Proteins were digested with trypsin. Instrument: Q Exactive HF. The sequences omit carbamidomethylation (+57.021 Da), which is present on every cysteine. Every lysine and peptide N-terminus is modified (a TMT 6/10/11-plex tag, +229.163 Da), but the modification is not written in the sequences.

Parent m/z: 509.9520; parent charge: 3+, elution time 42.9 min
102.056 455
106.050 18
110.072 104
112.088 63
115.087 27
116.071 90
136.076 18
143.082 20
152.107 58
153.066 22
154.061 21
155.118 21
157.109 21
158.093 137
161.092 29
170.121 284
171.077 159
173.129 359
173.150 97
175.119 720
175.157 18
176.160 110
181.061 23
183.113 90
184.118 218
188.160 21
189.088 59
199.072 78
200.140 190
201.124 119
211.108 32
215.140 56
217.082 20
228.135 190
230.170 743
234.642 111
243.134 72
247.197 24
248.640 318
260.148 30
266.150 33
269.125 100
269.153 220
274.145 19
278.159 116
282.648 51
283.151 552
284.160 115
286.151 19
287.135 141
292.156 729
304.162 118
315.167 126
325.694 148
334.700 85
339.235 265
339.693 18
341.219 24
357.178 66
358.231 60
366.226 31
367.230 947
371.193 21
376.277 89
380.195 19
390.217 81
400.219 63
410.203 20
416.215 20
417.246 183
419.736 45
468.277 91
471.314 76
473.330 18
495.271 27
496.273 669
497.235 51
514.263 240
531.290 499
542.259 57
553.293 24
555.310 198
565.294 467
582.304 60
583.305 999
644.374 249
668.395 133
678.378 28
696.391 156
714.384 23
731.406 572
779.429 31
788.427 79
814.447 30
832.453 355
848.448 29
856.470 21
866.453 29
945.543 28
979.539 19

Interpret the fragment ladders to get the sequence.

At charge 3+, a precursor m/z of 509.9520 gives a neutral mass of 1526.834 Da.

y series, C-terminal residue first, counted from water plus a proton (19.018):
y1 175.119: +156.101 = R
y2 304.162: +129.043 = E
y3 417.246: +113.084 = L/I
y4 531.290: +114.044 = N
y5 644.374: +113.084 = L/I
y6 731.406: +87.032 = S
y7 832.453: +101.047 = T
y8 945.543: +113.090 = L/I
Beyond the last y ion, up to the whole peptide (MH+): 582.30 = an unresolved gap

b ladder from the N-terminus, baseline proton = 1.007:
b1 367.230: +366.223 = H with the terminal +229.16
b2 496.273: +129.043 = E
b3 583.305: +87.032 = S
b4 696.391: +113.086 = L/I

Peptide: HESLTSLNLER | calculated mass: 1526.826 Da. The ladders do not distinguish L from I.

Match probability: 99%
Fragment matches:
102.06  imm E
110.07  imm H
112.09  imm R-17
157.11  y(1)-18
158.09  y(1)-17
161.09  internal TS-28
171.08  internal TS-18
173.13  internal SL-28
175.12  y(1)
183.11  internal SL-18
184.12  b(1)^2
189.09  internal TS
199.07  internal ES-18
200.14  internal LN-28
201.12  internal SL
215.14  internal LT
217.08  internal ES
228.14  internal LN
230.17  whole tag
243.13  internal LE
248.64  b(2)^2
266.15  y(4)^2
283.15  b(3)-18^2
286.15  y(2)-18
287.14  y(2)-17
292.16  b(3)^2
304.16  y(2)
315.17  internal SLN
339.24  a(1)
339.69  b(4)-18^2
341.22  internal LNL
357.18  internal NLE
367.23  b(1)
390.22  b(5)-18^2
400.22  y(3)-17
416.22  internal TSLN
417.25  y(3)
468.28  a(2)
496.27  b(2)
514.26  y(4)-17
531.29  y(4)
555.31  a(3)
565.29  b(3)-18
583.31  b(3)
644.37  y(5)
668.40  a(4)
678.38  b(4)-18
696.39  b(4)
714.38  y(6)-17
731.41  y(6)
779.43  b(5)-18
814.45  y(7)-18
832.45  y(7)
866.45  b(6)-18
945.54  y(8)
979.54  b(7)-18